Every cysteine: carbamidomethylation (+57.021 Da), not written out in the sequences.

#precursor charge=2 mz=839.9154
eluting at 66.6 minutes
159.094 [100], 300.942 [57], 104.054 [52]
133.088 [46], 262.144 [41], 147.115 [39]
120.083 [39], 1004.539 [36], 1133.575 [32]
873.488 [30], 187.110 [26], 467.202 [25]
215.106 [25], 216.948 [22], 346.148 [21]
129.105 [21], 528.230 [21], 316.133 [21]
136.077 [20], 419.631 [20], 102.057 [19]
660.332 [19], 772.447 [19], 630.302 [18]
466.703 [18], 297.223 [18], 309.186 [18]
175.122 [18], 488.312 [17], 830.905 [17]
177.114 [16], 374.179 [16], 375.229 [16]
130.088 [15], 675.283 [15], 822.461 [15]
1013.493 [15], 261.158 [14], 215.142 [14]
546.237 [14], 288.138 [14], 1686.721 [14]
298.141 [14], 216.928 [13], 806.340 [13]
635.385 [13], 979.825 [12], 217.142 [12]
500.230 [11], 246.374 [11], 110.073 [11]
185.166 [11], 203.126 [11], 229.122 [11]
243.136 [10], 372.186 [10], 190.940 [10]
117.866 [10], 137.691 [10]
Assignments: 102.057 immonium E, 104.054 immonium M, 110.073 immonium H, 120.083 immonium F, 129.105 y1-H2O, 130.088 y1-NH3, 147.115 y1, 159.094 immonium W, 229.122 internal-LD, 262.144 y2, 288.138 internal-TW, 316.133 internal-WE, 375.229 y3, 488.312 y4, 528.230 b4-H2O, 546.237 b4, 635.385 y5, 660.332 y10^2, 675.283 b5, 772.447 y6, 806.340 b6, 830.905 parent-H2O^2, 873.488 y7, 1004.539 y8, 1133.575 y9
Assignment: (-17.03)-QFTWEMTHFLLDK [99%]
Theoretical neutral mass: 1677.7861 Da | Precursor error: +17.9 ppm | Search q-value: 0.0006 | Neutral mass: 1677.816 Da | Residues whose order the peaks leave open: Q1-T3

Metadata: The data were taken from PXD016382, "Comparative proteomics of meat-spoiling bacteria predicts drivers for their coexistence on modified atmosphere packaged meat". Digested with trypsin. The spectra come from Q Exactive HF-X, and fragmentation was by HCD.